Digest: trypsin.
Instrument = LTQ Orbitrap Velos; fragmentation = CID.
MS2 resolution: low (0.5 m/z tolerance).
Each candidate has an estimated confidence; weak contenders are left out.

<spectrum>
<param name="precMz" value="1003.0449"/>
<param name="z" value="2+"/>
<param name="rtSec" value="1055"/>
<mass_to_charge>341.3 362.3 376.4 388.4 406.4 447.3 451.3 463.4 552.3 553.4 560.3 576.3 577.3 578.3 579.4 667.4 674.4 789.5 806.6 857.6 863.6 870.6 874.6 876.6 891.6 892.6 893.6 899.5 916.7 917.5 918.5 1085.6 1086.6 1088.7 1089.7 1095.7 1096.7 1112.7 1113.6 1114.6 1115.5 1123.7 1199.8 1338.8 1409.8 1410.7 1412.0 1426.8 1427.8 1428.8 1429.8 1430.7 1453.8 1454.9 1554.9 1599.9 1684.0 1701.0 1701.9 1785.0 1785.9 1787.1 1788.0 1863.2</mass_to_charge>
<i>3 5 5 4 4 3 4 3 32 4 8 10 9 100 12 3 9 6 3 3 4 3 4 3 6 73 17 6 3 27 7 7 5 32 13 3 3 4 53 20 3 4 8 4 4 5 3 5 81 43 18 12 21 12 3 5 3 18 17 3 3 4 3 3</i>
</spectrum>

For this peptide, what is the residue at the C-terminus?
The residue is lysine (K).

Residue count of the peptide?
Peptide length = 13 residues.

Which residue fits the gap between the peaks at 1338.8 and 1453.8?
A residue mass of 115.0, that of aspartate (D), matches the observed gap of 115.0.

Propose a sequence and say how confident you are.
[iTRAQ8plex]-TGDPNQPVPQDTK[iTRAQ8plex]
Match probability: 0.99

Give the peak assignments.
[(406.4, "b1"), (451.3, "y1"), (463.4, "b2"), (552.3, "y2"), (553.4, "y2 iso1"), (560.3, "b3-H2O"), (578.3, "b3"), (579.4, "b3 iso1"), (667.4, "y3"), (789.5, "b5"), (874.6, "y5-H2O"), (892.6, "y5"), (893.6, "y5 iso1"), (899.5, "b6-H2O"), (917.5, "b6"), (918.5, "b6 iso1"), (1085.6, "a8"), (1088.7, "y7"), (1089.7, "y7 iso1"), (1095.7, "b8-H2O"), (1096.7, "b8-NH3"), (1113.6, "b8"), (1114.6, "b8 iso1"), (1199.8, "y8-NH3"), (1338.8, "b10"), (1409.8, "y10-H2O"), (1410.7, "y10-NH3"), (1427.8, "y10"), (1428.8, "y10 iso1"), (1453.8, "b11"), (1454.9, "b11 iso1"), (1554.9, "b12"), (1599.9, "y12")]

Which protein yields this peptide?
Neuroligin-1 (Nlgn1, Q62765, Rattus norvegicus), residues 569 to 581; the same sequence is also encoded elsewhere (other genes: 1).